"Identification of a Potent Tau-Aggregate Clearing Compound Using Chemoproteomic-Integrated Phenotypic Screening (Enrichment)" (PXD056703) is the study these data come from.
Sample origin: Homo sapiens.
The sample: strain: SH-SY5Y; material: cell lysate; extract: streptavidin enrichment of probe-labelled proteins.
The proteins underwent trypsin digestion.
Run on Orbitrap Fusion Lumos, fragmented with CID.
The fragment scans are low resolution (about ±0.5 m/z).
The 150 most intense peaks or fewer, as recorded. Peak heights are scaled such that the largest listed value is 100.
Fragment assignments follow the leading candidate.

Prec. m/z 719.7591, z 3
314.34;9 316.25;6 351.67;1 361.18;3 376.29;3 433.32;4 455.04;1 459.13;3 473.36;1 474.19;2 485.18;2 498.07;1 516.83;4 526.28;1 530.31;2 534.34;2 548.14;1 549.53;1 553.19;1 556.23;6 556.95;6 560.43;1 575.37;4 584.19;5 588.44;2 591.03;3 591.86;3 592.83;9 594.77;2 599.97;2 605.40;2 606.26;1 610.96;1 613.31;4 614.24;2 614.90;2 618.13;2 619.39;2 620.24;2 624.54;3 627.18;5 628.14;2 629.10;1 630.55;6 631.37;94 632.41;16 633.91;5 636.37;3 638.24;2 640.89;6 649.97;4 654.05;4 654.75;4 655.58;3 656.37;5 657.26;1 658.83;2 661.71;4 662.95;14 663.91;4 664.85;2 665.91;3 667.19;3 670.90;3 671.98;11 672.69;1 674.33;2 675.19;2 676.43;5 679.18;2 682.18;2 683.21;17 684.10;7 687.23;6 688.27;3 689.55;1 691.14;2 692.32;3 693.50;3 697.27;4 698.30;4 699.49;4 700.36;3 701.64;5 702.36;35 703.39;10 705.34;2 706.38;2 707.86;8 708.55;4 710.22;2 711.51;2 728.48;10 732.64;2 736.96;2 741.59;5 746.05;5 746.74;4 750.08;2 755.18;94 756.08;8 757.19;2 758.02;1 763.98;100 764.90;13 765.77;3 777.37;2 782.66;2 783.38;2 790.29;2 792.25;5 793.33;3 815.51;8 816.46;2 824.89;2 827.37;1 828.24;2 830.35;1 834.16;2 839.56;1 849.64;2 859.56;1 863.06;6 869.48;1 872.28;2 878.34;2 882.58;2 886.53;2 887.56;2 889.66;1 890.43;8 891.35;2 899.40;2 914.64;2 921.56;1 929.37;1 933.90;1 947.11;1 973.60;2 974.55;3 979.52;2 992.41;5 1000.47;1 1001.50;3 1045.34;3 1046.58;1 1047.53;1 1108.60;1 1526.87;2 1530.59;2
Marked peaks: 376.29 = y1 +K(+229.16) | 433.32 = y2 +G | 631.37 = y4 +PT | 702.36 = y5 +A | 815.51 = y6 +L | 974.55 = b7 | 671.98 = b11^2+ | 728.48 = b12^2+ +L | 1526.87 = b13 +A | 763.98 = b13^2+ | 863.06 = b15^2+ +PT | 662.95 = b11-18^2+ | 755.18 = b13-18^2+ | 592.83 = b9^2+ or y10^2+ | 632.41 = y4 iso1 | 703.39 = y5 iso1 | 816.46 = y6 iso1
Interpretation: K(+229.16)TVQSNSPISALAPTGK(+229.16)
Chance of being right: 90%
Molecular formula: C89[13C]8H167N23[15N]2O29
Error: -0.7 ppm
Intensity explained: 52%
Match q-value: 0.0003
Taxon: Homo sapiens